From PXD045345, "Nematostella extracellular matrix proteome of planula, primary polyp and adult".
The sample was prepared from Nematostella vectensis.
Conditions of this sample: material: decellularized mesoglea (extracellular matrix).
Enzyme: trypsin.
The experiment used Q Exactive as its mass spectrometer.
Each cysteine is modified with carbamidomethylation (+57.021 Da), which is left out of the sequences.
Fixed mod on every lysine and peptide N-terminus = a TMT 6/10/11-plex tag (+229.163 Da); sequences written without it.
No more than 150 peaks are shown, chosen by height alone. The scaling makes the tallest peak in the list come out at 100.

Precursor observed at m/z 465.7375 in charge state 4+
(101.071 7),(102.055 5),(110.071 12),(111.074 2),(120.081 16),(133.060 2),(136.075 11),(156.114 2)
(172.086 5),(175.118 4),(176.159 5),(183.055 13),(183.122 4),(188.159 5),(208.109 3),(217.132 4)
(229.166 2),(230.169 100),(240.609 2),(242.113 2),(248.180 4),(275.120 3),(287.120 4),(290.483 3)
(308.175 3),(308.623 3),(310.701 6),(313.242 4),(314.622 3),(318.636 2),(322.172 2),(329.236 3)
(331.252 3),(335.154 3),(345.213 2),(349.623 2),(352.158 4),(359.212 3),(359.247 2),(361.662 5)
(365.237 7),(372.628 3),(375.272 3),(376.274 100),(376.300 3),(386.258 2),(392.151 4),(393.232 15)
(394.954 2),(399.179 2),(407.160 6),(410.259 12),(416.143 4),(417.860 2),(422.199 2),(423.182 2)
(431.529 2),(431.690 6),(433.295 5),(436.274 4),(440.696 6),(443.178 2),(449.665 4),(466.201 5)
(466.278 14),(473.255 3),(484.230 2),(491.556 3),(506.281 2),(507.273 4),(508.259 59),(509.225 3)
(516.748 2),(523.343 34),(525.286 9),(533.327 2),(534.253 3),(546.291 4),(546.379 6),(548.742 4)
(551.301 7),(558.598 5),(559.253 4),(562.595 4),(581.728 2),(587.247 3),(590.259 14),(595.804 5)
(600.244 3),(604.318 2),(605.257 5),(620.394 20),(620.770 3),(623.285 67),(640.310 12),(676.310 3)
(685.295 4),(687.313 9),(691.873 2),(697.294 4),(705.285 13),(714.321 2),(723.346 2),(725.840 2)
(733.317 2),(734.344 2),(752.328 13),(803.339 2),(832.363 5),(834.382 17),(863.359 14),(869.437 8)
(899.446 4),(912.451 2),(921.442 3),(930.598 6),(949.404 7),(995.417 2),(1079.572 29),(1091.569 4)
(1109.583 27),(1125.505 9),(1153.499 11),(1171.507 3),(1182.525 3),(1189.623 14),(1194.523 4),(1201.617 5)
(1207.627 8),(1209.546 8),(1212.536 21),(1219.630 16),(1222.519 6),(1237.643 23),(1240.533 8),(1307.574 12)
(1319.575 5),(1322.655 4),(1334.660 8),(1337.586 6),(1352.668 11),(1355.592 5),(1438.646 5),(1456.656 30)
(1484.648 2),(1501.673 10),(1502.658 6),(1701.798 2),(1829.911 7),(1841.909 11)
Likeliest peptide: unidentified
Neutral mass: 1858.921 Da